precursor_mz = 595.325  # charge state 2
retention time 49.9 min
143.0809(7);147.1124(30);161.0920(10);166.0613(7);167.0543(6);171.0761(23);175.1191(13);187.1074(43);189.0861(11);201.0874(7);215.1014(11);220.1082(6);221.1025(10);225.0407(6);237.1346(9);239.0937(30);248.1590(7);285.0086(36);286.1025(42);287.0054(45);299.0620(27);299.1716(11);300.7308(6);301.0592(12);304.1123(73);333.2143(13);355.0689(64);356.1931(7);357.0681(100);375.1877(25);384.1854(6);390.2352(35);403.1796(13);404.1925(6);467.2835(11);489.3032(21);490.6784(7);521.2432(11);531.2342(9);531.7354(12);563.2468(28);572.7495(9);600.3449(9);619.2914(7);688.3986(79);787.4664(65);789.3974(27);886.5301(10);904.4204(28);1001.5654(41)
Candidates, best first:
#1 STDVVAQVGK[+58.0055]K	0.70
#2 STDVVAQVGKK[+58.0055]	0.05
#3 anything else	0.25
Positional isomers that this scan does not fully resolve.
Measured neutral mass: 1188.635 Da
Annotated peaks for the leading candidate:
y(6)+: 688.3986
b(3)+: 304.1123
y(7)+: 787.4664
int DV-CO: 187.1074
b(3)-H2O+: 286.1025
y(9)+: 1001.5654
y(3)+: 390.2352
y(1)+: 147.1124
a(4)+: 375.1877
b(2)-H2O+: 171.0761
y(4)+: 489.3032
b(4)+: 403.1796
y(2)+: 333.2143
b(2)+: 189.0861
int VAQ: 299.1716
int DV: 215.1014
a(2)+: 161.0920
y(8)+: 886.5301
y(5)-NH3+: 600.3449
int AQVG: 356.1931

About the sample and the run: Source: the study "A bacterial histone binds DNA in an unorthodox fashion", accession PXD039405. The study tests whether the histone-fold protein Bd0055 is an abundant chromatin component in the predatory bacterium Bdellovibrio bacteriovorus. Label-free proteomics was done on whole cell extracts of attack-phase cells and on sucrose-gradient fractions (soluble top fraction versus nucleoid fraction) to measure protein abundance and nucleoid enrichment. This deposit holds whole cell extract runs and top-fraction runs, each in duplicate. Conditions of this sample: organism: Bdellovibrio bacteriovorus; material: cells; extract: whole cell extract; method: Q Exactive, HCD, 120 min gradient. Digested with trypsin. The data were collected using HCD fragmentation.